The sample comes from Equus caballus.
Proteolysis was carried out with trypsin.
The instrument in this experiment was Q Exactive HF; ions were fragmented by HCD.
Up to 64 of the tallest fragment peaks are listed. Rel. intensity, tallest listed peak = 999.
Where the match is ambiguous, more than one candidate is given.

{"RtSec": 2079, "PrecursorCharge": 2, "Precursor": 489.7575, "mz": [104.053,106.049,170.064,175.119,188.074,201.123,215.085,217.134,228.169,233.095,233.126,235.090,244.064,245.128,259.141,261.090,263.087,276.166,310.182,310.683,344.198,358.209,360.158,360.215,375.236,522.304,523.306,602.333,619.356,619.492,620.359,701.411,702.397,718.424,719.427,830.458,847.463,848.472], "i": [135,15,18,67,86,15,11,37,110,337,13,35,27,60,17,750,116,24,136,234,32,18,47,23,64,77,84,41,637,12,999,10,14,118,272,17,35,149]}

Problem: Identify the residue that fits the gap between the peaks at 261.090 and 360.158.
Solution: The difference is 99.068, which corresponds to valine (V), residue mass 99.068.

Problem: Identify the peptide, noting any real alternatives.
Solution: MEVPFVTR [high, 99%]

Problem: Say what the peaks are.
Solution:
- imm(M), 104.053
- y1, 175.119
- internal VT, 201.123
- internal PF-CO, 217.134
- a2, 233.095
- internal PF, 245.128
- y2-NH3, 259.141
- b2, 261.090
- y2, 276.166
- y5++, 310.182
- internal VPF, 344.198
- y3-NH3, 358.209
- b3, 360.158
- y3, 375.236
- y4, 522.304
- y5-NH3, 602.333
- y5, 619.356
- y6, 718.424
- y7, 847.463

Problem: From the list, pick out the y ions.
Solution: y1, y2, y3, y4, y5, y6 and y7.

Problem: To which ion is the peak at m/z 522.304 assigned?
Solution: m/z 522.304 corresponds to y4, i.e. the last 4 residues (FVTR), charge 1+.